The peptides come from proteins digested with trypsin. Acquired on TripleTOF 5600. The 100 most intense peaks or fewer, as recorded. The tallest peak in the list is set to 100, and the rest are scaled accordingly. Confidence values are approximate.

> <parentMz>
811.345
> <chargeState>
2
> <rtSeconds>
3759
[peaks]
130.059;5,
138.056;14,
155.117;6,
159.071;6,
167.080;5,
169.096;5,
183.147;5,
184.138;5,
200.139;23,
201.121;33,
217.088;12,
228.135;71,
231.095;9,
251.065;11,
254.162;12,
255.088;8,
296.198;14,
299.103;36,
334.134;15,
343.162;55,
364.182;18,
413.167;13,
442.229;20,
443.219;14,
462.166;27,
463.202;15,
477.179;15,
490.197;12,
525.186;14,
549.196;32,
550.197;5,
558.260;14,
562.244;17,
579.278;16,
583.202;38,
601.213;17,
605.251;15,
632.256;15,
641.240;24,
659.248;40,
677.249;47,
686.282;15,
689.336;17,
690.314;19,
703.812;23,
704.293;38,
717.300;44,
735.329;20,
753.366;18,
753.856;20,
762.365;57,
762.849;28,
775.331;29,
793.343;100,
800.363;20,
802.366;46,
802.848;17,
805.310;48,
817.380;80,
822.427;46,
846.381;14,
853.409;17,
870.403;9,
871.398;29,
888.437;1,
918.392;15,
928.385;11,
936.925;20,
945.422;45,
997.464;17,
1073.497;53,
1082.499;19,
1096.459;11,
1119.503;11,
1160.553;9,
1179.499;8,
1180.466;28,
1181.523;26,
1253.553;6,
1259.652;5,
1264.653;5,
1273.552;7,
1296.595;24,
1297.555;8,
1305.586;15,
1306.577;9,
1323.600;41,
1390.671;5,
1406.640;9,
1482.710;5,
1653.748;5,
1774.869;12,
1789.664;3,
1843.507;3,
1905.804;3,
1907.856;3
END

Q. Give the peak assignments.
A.
200.139 → a2
201.121 → y2-H3PO4
228.135 → b2
299.103 → y2
343.162 → b3
364.182 → y3-H3PO4
442.229 → b4
462.166 → y3
549.196 → y4
550.197 → y4 isotope
579.278 → y5-H3PO4
659.248 → y5-H2O
677.249 → y5
686.282 → b6-H2O
704.293 → b6
762.365 → precursor-H3PO4 2+
800.363 → b7-NH3
805.310 → y6
817.380 → b7
918.392 → y7
945.422 → b8
1073.497 → b9
1082.499 → y9-H3PO4
1180.466 → y9
1296.595 → y11-H3PO4
1305.586 → b11-H2O
1323.600 → b11
1406.640 → b12-H3PO4

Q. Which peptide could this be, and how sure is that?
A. NLDVDM[Oxidation]IQQSYT[Phospho]V
Confidence: 0.98

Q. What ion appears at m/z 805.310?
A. That peak, m/z 805.310, is y6: the last 6 residues (QQSYTV), charge 1+.

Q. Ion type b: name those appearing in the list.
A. b2, b3, b4, b6, b7, b8, b9 and b11.